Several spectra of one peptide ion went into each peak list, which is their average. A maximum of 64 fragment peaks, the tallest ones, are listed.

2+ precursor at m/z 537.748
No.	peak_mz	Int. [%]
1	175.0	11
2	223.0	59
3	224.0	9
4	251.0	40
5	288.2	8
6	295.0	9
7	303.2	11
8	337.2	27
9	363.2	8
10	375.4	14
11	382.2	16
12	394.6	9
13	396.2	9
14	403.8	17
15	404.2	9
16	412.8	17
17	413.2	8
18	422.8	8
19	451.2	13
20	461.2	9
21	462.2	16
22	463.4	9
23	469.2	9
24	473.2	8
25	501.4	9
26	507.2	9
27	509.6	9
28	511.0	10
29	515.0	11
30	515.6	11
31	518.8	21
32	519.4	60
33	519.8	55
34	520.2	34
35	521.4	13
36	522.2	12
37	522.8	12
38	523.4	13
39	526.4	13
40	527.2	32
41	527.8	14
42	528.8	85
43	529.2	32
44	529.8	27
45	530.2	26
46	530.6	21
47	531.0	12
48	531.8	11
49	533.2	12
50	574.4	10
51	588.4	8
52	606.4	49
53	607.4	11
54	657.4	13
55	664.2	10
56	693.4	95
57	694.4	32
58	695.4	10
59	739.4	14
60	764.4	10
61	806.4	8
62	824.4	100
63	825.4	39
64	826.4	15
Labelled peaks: 824.4 y8; 693.4 y7; 528.8 p-18^2; 519.4 y5; 223.0 a2; 606.4 y6; 251.0 b2; 825.4 y8 M+1; 694.4 y7 M+1; 412.8 y8^2; 462.2 y4; 382.2 b3; 375.4 y3; 451.2 b4-18; 607.4 y6 M+1; 175.0 y1; 469.2 b4; 288.2 y2
Candidate: SYMSSGSSIR
P(correct): 99%
Mods: none
Formula: C43H71N13O17S
Theoretical neutral mass: 1073.4812 Da
Explained intensity: 50%
Cleavages seen: 8 of 9
Order taken from the database: S1-Y2

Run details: Material from Danio rerio was analysed. Fragmentation was done with CID. Fragment tolerance: 0.5 m/z.